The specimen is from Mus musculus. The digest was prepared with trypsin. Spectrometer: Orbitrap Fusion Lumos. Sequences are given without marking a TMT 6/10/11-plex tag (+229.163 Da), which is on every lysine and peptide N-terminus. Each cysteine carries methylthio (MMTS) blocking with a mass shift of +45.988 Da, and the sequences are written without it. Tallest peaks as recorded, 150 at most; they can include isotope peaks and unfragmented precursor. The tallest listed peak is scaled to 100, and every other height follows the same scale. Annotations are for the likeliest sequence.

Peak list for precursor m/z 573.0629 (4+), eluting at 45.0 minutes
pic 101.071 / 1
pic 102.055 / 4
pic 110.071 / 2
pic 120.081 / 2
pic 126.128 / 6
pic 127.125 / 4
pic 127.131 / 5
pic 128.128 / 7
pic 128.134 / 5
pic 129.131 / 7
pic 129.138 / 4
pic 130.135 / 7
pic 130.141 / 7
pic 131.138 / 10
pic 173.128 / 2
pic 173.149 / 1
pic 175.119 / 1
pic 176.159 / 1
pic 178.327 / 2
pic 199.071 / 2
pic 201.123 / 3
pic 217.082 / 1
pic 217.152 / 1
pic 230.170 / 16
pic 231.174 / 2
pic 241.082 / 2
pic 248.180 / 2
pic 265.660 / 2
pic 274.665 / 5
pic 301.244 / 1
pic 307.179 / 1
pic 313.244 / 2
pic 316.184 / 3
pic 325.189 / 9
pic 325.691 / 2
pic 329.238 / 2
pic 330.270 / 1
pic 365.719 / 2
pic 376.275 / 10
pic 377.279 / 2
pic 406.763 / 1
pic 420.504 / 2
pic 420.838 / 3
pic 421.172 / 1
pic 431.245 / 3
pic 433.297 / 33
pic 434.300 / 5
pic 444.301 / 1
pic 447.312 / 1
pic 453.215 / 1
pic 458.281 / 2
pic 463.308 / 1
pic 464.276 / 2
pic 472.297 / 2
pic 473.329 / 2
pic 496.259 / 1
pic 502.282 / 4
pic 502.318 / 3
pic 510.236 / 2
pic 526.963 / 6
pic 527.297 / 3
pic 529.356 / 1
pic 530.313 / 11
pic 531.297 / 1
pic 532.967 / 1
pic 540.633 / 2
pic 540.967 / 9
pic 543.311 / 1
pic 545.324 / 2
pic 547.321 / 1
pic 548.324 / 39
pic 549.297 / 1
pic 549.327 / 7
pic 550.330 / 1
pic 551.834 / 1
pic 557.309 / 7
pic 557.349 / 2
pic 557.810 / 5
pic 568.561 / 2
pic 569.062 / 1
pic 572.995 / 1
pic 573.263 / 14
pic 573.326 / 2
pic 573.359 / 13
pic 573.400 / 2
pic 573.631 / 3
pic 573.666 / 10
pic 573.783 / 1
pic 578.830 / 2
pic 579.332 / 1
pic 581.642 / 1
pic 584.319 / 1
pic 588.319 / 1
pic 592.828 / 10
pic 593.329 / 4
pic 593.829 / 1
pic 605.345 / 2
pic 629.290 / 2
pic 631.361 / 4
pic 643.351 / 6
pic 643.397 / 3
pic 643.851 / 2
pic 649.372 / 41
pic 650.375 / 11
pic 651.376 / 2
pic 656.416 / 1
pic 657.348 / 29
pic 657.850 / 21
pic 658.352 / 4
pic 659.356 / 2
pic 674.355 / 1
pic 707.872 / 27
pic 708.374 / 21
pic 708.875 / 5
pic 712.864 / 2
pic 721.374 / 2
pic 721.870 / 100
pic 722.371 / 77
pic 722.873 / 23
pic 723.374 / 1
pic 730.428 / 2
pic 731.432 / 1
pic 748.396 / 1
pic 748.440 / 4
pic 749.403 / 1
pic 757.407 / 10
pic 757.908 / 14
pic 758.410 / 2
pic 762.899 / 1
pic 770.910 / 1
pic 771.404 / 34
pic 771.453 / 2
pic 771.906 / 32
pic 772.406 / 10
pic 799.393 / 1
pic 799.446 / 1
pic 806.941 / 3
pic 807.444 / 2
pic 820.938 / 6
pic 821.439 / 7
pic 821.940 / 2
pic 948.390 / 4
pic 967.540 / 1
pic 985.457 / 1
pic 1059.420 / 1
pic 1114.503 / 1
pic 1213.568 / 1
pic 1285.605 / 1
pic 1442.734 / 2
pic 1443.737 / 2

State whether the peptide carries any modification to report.
Yes, the peptide bears deamidation on N15.

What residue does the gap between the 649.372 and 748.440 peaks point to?
The step is 99.068; valine (V) has residue mass 99.068 and matches it.

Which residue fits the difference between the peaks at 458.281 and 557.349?
The observed gap, 99.068, agrees with the residue mass of valine (V), 99.068.

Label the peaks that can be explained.
y1 376.275; y2 433.297; y2++ 217.152; y3 548.324; y3++ 274.665; y4 649.372; y4++ 325.189; y5 748.440; b1 329.238; b2 458.281; b3 557.349; b4 656.416; b5++ 406.763; b6++ 464.276; b8++ 557.309; b9++ 592.828; b10++ 657.348; b11 1442.734; b11++ 721.870; b12++ 771.404; b13++ 820.938; y3-H2O 530.313; y3-NH3 531.297; y4-H2O 631.361; y4-H2O++ 316.184; y5-H2O 730.428; y5-H2O++ 365.719; b7-NH3 967.540; b9-NH3++ 584.319; b11-H2O++ 712.864; a1 301.244; a3 529.356; precursor-H2O++++ 568.561; int VT-CO 173.128; int TN[+0.9840]-H2O 199.071; int VT 201.123; int TN[+0.9840] 217.082; E immonium 102.055; cleaved tag 230.170; reporter 126.128; reporter 127.125; reporter 127.131; reporter 128.128; reporter 128.134; reporter 129.131; reporter 129.138; reporter 130.135; reporter 130.141; reporter 131.138; cleaved tag M+1 231.174; y4++ M+1 325.691; y1 M+1 377.279; y2 M+1 434.300; y3 M+1 549.327; y3 M+2 550.330; b8++ M+1 557.810; b9++ M+1 593.329; b9++ M+2 593.829; y4 M+1 650.375; y4 M+2 651.376; b10++ M+1 657.850; b10++ M+2 658.352; b11++ M+1 722.371; b11++ M+2 722.873; b11++ M+3 723.374; y5-H2O M+1 731.432; b12++ M+1 771.906; b12++ M+2 772.406; b13++ M+1 821.439; b13++ M+2 821.940; b11 M+1 1443.737

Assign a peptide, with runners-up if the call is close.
{"VEVVRDGEAEEVVTN[+0.9840]GK": "99%"}